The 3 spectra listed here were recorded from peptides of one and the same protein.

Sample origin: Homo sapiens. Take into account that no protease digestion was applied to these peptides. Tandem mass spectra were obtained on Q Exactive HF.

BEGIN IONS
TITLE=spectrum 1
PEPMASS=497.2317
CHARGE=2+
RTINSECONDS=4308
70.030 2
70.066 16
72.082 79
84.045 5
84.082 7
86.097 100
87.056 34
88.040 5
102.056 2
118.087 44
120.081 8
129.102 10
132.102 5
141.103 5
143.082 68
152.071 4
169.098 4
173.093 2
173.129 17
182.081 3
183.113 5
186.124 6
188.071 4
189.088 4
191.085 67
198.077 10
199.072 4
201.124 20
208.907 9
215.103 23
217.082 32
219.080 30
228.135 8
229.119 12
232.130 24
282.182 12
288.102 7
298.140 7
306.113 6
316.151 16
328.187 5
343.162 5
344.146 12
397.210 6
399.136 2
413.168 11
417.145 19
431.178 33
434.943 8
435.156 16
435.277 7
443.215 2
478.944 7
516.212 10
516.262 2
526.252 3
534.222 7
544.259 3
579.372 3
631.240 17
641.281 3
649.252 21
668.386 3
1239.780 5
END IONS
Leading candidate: SMSEVDLNV
Conf.: 99%
Ions assigned: imm(V) 72.08; imm(E-H2O) 84.05; imm(L/I) 86.10; imm(N) 87.06; imm(D) 88.04; imm(E) 102.06; y1 118.09; internal SE-CO 189.09; a2 191.09; internal SE-H2O 199.07; internal EV-CO 201.12; y2-NH3 215.10; internal SE 217.08; b2 219.08; internal LN 228.14; internal EV 229.12; y2 232.13; b3-H2O 288.10; internal SEV-H2O 298.14; b3 306.11; internal SEV 316.15; y3-NH3 328.19; internal DLN 343.16; internal EVD 344.15; b4-H2O 417.15; internal SEVD 431.18; b4 435.16; y4-NH3 443.22; b5-H2O 516.21; b5 534.22; b6-H2O 631.24; b6 649.25

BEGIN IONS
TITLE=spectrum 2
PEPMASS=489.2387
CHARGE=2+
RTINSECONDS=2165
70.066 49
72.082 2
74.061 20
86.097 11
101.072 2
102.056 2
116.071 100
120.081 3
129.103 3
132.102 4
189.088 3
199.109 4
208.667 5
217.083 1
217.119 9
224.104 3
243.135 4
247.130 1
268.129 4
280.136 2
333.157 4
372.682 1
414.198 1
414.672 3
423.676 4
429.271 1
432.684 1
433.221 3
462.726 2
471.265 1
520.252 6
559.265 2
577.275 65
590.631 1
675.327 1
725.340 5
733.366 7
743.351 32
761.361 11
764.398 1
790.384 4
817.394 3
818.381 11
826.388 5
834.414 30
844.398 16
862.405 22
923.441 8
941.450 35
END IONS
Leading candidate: REFSGPSTP
Conf.: 99%
Ions assigned: imm(P) 70.07; imm(T) 74.06; imm(E) 102.06; y1 116.07; imm(F) 120.08; internal ST 189.09; y2-H2O 199.11; y2 217.12; b5-H2O++ 280.14; b3 433.22; b4 520.25; b5-H2O 559.27; b5 577.28; a7 733.37; b7-H2O 743.35; b7 761.36; a8 834.41; b8-H2O 844.40; b8 862.41

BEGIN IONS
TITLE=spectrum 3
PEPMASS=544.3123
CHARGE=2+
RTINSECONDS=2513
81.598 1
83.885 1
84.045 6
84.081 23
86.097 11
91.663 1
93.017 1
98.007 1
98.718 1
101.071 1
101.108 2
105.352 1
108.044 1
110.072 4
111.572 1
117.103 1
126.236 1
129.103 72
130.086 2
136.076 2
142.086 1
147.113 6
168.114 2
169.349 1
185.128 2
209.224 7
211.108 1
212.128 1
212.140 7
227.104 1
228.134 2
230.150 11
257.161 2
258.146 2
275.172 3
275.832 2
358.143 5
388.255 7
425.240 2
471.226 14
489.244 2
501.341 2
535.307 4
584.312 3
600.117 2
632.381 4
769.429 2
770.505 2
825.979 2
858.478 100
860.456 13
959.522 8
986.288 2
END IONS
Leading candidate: KTPEMIIQK
Conf.: 99%
Ions assigned: imm(E-H2O) 84.05; imm(K-NH3) 84.08; imm(L/I) 86.10; imm(Q) 101.07; a1 101.11; y1-H2O 129.10; y1-NH3 130.09; y1 147.11; b2-H2O 212.14; internal PE 227.10; b2 230.15; y2-H2O 257.16; y2-NH3 258.15; y2 275.17; internal PEM 358.14; y3 388.26; internal PEMI 471.23; y4 501.34; prec-H2O++ 535.31; internal PEMII 584.31; y5 632.38; y7 858.48; y8 959.52

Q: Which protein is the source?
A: Neuroblast differentiation-associated protein AHNAK (AHNAK, Q09666).